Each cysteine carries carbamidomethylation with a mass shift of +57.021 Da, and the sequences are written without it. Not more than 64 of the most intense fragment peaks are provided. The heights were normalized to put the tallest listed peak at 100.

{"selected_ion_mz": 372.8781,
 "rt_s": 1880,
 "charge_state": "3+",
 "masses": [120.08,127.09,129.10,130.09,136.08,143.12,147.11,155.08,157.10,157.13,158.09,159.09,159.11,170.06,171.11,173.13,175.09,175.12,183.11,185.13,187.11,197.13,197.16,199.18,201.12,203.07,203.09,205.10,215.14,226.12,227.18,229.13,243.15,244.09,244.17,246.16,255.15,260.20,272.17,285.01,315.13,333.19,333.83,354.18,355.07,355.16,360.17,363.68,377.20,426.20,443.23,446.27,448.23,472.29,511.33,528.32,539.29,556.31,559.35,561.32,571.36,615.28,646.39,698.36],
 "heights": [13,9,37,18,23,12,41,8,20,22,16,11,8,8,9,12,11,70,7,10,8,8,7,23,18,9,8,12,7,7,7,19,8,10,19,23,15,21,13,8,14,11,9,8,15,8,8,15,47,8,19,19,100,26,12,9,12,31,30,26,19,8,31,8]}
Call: KNEALLAMAR (confidence 99%)
PTMs: none | Molecular formula: C47H85N15O14S | Calculated monoisotopic mass: 1115.6121 Da | Precursor error: +0.3 ppm | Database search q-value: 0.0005 | Measured neutral mass: 1115.612 Da
Assigned peaks: 158.09 y1-NH3, 175.12 y1, 226.12 b2-NH3, 229.13 y2-NH3, 243.15 b2, 246.16 y2, 315.13 int(NEA), 354.18 b3-H2O, 355.16 b3-NH3, 360.17 y3-NH3, 377.20 y3, 426.20 b4-NH3, 443.23 b4, 448.23 y4, 528.32 a5, 539.29 b5-NH3, 556.31 b5, 561.32 y5

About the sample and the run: The sample was obtained from Moorella thermoacetica ATCC 39073. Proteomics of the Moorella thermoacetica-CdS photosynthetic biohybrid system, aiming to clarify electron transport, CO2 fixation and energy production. Experimental condition: strain: ATCC 39073. Proteins were subjected to digestion with trypsin. Acquisition: HCD on Orbitrap Fusion Lumos.